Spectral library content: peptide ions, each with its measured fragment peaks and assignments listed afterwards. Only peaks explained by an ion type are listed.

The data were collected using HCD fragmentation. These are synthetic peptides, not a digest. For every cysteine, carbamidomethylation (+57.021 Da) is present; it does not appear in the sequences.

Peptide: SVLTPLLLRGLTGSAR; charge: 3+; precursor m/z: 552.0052
158.092 2 y1-NH3
159.113 84 a2
175.119 13 y1
183.149 11 int(PL-CO)
187.108 30 b2
187.144 7 int(LT-CO)
211.144 11 int(PL)
215.139 10 int(LT)
300.191 6 b3
312.191 3 int(LTP)
324.229 5 int(PLL)
390.209 3 y4
401.240 2 b4
465.777 4 y9(2+)
491.256 4 y5
522.320 17 y10(2+)
578.861 17 y11(2+)
618.380 3 y12-H2O(2+)
618.875 13 y12-NH3(2+)
627.388 100 y12(2+)
661.363 14 y7
668.906 2 y13-H2O(2+)
669.406 3 y13-H2O(2+) iso1
677.912 34 y13(2+)
725.449 14 y14-H2O(2+)
734.454 85 y14(2+)
800.437 7 y8-NH3
913.523 9 y9-NH3
1026.605 10 y10-NH3
1139.689 4 y11-NH3
1236.735 3 y12-NH3
Reliability: 99%

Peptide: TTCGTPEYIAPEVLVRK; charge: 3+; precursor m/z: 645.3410
129.102 13 y1-H2O
130.086 23 y1-NH3
133.043 16 C(cam) immonium
136.076 26 Y immonium
175.106 18 a2
199.108 13 int(TP)
203.103 13 b2
218.060 7 int(CG)
227.103 31 int(PE)
301.096 6 int(TCG-H2O)
319.107 17 int(TCG)
326.172 6 int(PEV)
390.165 27 int(PEY)
420.769 35 y7(2+)
456.288 8 y8(2+)
515.367 11 y4
574.286 6 int(PEYIA)
614.435 20 y5
707.410 19 y12(2+)
729.283 6 b7-H2O
743.479 11 y6
747.295 10 b7
840.531 100 y7
892.352 9 b8-H2O
910.361 8 b8
911.567 47 y8
1024.652 17 y9
1187.714 12 y10
1413.814 8 y12
Reliability: 99%